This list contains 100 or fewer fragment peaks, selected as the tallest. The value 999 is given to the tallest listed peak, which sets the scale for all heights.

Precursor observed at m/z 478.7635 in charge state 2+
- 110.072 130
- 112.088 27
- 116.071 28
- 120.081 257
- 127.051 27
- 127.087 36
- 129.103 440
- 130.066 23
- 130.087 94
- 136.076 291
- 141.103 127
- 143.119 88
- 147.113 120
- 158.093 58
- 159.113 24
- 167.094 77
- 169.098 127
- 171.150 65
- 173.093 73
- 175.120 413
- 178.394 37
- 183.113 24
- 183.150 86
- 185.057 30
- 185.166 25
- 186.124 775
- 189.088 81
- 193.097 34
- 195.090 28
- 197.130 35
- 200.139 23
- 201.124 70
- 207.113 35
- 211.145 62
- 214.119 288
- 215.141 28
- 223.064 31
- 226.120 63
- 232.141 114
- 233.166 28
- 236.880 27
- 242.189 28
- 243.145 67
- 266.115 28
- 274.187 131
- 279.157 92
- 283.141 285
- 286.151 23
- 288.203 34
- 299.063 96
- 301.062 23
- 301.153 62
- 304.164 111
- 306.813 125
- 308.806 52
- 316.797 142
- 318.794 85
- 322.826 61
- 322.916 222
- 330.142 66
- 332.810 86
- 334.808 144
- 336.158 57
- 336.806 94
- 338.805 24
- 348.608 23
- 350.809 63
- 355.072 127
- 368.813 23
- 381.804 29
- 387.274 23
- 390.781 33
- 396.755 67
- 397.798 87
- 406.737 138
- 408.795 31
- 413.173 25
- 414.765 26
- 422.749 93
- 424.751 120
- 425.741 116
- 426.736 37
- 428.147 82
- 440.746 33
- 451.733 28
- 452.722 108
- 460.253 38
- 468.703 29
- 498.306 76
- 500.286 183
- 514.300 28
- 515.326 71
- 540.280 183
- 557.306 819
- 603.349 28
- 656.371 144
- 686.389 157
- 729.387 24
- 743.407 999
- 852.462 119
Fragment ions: {"112.088": "imm. R-NH3", "158.093": "y1-NH3", "175.120": "y1", "186.124": "a2", "214.119": "b2", "279.157": "y4++", "283.141": "b3-H2O", "301.153": "b3", "330.142": "y2-NH3", "460.253": "y3", "540.280": "y4-NH3", "557.306": "y4", "656.371": "y5", "743.407": "y6"}
Putative IDs: {"NVSVPID[Carbamidomethyl]R": "70%"}
Observed mass: 955.512 Da

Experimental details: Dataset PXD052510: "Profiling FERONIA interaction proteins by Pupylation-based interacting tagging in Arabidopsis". This one is from Arabidopsis thaliana. The sample: strain: Col-0; extract: anti-FLAG immunoprecipitation of pupylated proteins. Digestion enzyme: trypsin. Tandem mass spectra were obtained on Orbitrap Fusion Lumos by means of HCD fragmentation.